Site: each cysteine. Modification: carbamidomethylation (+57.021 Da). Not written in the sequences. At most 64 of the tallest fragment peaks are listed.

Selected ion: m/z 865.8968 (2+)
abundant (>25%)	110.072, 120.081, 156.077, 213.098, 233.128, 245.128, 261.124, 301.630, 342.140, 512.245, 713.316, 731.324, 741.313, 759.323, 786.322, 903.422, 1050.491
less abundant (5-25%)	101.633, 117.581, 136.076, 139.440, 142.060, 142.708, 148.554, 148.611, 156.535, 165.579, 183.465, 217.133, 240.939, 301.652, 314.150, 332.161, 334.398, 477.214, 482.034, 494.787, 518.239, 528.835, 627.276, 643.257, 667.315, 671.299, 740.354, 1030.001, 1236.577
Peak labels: 156.077 is y1 +H, 213.098 is y2 +G, 342.140 is y3 +E, 512.245 is y5 +GI, 627.276 is y6 +D, 740.354 is y7 +L, 903.422 is y8 +Y, 1050.491 is y9 +F, 1236.577 is y10 +W, 261.124 is b2 +YP, 477.214 is b4-H2O, 233.128 is a2, 217.133 is int. PF-CO, 245.128 is int. PF, 314.150 is int. PFS-H2O, 332.161 is int. PFS, 518.239 is int. PFSW, 110.072 is imm(H), 120.081 is imm(F), 136.076 is imm(Y)
Top hit: YPFSWFYLDGIEGH (prob. 0.99)
Precursor mass error: +0.8 ppm
Share of listed intensity explained: 55%
Organism: Xenopus laevis
Termini: one end was not made by the enzyme
Order taken from the database: Y1-P2, F3-S4, G10-I11

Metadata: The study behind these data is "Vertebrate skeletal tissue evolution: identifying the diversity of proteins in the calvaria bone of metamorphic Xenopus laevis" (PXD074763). Species: Xenopus laevis. Sample conditions: material: calvaria bone (frontoparietal); time: stage NF60 (metamorphic tadpole). Cleavage enzyme: trypsin. The mass spectrometer was Q Exactive HF-X. Where isotope peaks gave a fragment's charge, it was converted to its singly charged m/z.